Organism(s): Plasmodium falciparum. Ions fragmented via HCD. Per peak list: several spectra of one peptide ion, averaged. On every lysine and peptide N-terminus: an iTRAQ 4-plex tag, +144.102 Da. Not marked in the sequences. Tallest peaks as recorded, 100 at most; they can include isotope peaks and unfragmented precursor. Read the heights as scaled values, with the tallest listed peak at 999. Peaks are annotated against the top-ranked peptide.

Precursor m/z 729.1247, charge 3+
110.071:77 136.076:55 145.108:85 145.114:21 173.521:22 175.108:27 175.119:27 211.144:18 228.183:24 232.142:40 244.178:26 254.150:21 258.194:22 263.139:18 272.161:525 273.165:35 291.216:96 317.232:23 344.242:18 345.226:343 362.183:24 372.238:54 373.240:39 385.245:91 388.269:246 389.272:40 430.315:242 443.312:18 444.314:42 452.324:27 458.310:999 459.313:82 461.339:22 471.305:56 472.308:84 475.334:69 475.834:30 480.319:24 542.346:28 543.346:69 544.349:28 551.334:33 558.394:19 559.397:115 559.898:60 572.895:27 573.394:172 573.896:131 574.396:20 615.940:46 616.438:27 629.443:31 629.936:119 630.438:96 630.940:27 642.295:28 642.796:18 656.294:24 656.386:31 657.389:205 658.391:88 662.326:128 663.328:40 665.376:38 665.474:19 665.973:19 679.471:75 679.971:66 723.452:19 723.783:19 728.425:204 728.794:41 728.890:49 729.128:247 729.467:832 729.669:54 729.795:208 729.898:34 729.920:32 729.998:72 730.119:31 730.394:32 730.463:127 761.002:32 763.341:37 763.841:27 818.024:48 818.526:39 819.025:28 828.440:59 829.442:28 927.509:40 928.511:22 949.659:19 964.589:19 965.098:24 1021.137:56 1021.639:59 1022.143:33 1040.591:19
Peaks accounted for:
imm. Y	136.076
cleaved tag	145.108
b1	258.194
y1	291.216
y2	388.269
y2 isotope	389.272
b4 2+	475.334
b4 2+ isotope	475.834
y3	551.334
b6 2+	573.394
b6 2+ isotope	573.896
b6 2+ 2nd isotope	574.396
b7 2+	629.936
b7 2+ isotope	630.438
b7 2+ 2nd isotope	630.940
y4	665.376
b8 2+	679.471
b8 2+ isotope	679.971
prec-NH3 3+	723.452
prec-NH3 3+ isotope	723.783
prec 3+	729.128
b9 2+	761.002
b10 2+	818.024
b10 2+ isotope	818.526
b10 2+ 2nd isotope	819.025
y5	828.440
y5 isotope	829.442
y6	927.509
y6 isotope	928.511
b4	949.659
y12 2+	964.589
y12 2+ isotope	965.098
y7	1040.591
Plausible peptides:
* IFKKPVIVYNYPK: 99%
Intensity explained: 26% | Order not shown by the fragments: F2-K4, P5-V6